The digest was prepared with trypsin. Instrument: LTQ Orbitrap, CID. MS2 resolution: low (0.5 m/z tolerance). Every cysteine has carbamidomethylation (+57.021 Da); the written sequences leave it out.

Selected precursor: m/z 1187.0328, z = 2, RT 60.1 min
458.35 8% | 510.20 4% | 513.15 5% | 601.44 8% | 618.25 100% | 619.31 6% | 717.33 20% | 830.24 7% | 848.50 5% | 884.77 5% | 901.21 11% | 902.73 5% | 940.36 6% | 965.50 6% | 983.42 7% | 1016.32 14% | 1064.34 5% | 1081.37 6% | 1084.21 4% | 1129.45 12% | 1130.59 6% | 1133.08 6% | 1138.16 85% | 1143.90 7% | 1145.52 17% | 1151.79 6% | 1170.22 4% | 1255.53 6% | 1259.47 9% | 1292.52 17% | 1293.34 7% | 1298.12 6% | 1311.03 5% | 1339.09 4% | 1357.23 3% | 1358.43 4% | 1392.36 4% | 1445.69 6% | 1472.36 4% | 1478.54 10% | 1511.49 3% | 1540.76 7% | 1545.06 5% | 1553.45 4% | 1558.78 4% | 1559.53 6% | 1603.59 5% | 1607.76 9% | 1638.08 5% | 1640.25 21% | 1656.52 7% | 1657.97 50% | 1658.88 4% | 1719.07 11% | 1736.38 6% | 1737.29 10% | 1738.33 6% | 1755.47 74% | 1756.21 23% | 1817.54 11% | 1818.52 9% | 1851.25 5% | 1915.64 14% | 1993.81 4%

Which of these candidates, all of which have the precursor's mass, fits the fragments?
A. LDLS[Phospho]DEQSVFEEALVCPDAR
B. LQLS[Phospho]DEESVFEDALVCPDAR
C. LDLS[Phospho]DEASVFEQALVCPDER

(B)

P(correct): 95%
Next best: LQLSDEES[Phospho]VFEDALVCPDAR (5%)
Identified fragments (top candidate): 618.25 y5 | 1138.16 p-H3PO4 2+ | 1755.47 b15 | 1657.97 b15-H3PO4 | 717.33 y6 | 1145.52 y10 | 1292.52 y11 | 1915.64 b16 | 1016.32 y9 | 1817.54 b16-H3PO4 | 901.21 y8 | 1478.54 y13 | 1259.47 b11-H3PO4 | 1607.76 y14 | 1818.52 b16-H3PO4 M+1 | 458.35 y4 | 830.24 y7 | 1656.52 b14 | 983.42 b9-H3PO4 | 1293.34 y11 M+1 | 1445.69 b13-H3PO4 | 1081.37 b9 | 1064.34 b9-NH3 | 1472.36 b12 | 1658.88 b15-H3PO4 M+1 | 1558.78 b14-H3PO4